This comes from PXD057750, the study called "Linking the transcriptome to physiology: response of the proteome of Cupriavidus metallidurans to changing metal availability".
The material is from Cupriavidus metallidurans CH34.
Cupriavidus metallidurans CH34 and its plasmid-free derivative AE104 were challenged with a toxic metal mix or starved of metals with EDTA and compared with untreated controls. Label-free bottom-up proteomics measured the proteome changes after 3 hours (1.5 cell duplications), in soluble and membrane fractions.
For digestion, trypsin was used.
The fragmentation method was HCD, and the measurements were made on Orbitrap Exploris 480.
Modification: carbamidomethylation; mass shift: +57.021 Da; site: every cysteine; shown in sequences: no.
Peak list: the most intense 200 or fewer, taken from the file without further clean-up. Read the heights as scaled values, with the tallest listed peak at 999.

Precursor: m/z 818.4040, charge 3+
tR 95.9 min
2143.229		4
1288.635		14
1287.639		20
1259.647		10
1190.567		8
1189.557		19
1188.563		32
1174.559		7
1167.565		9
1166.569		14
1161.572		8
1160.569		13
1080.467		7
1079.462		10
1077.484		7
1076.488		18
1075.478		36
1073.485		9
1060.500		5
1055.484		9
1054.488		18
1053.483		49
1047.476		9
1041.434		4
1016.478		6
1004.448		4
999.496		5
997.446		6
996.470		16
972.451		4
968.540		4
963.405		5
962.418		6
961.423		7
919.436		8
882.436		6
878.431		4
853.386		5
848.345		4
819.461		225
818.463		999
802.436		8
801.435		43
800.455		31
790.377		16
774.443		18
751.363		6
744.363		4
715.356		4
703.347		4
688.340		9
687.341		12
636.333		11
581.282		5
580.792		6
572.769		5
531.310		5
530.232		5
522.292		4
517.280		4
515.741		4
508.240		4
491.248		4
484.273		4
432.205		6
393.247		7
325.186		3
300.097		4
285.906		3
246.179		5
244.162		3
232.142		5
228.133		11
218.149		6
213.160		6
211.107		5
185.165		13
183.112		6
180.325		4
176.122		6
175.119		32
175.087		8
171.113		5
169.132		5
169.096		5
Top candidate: LNGDFADRDAIVLGGSTDNEFVK [almost certain, 99%]
Elemental formula: C106H165N29O38
Calculated mass: 2452.1870 Da
Precursor mass error: +1.3 ppm
Intensity explained: 17%
Bond coverage: 12 of 22
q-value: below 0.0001
Protein match: Alkyl hydroperoxide reductase C (ahpC, Q1LLZ7)
Position in protein: 67-89
Protein's organism: Cupriavidus metallidurans
Measured neutral mass: 2452.190 Da
Residues whose order the peaks leave open: L1-N2, G3-D9, G15-T17, V22-K23
Peak annotations:
246.179 → y(2) +VK
393.247 → y(3) +F
522.292 → y(4) +E
636.333 → y(5) +N
751.363 → y(6) +D
996.470 → y(9) +GST
1053.483 → y(10) +G
1166.569 → y(11) +L
228.133 → b(2) +LN
1004.448 → b(9)
1075.478 → b(10) +A
1188.563 → b(11) +I
1287.639 → b(12) +V
211.107 → b(2)-NH3
530.232 → b(5)-NH3
1160.569 → a(11)
1054.488 → y(10)+i
1055.484 → y(10)+2i
1076.488 → b(10)+i
1077.484 → b(10)+2i
1161.572 → a(11)+i
1167.565 → y(11)+i
1189.557 → b(11)+i
1190.567 → b(11)+2i
1288.635 → b(12)+i